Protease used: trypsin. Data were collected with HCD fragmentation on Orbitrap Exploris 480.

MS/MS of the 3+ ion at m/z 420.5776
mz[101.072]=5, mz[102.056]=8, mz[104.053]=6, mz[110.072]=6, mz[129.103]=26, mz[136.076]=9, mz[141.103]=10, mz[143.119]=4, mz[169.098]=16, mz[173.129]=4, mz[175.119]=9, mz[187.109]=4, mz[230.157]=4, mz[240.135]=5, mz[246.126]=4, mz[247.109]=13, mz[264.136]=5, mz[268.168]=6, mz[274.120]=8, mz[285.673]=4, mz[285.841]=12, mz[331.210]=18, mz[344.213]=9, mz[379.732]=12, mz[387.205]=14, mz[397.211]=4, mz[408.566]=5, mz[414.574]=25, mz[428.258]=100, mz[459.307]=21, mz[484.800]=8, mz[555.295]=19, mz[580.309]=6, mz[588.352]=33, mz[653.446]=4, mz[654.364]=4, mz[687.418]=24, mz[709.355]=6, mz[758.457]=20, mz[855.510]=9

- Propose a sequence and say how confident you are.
  QYIPAVEKGVR
Est. probability: 0.99

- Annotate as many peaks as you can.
  175.119 -> y(1)+, 331.210 -> y(3)+, 459.307 -> y(4)+, 230.157 -> y(4)++, 588.352 -> y(5)+, 687.418 -> y(6)+, 344.213 -> y(6)++, 758.457 -> y(7)+, 379.732 -> y(7)++, 855.510 -> y(8)+, 428.258 -> y(8)++, 285.841 -> y(8)+++, 484.800 -> y(9)++, 285.673 -> y(5)-H2O++, 274.120 -> b(2)-H2O+, 387.205 -> b(3)-H2O+, 555.295 -> b(5)-H2O+, 654.364 -> b(6)-H2O+, 101.072 -> a(1)+, 264.136 -> a(2)+, 414.574 -> parent-H2O+++, 141.103 -> PA-CO internal, 169.098 -> PA internal, 268.168 -> PAV internal, 397.211 -> PAVE internal, 102.056 -> Imm-E, 136.076 -> Imm-Y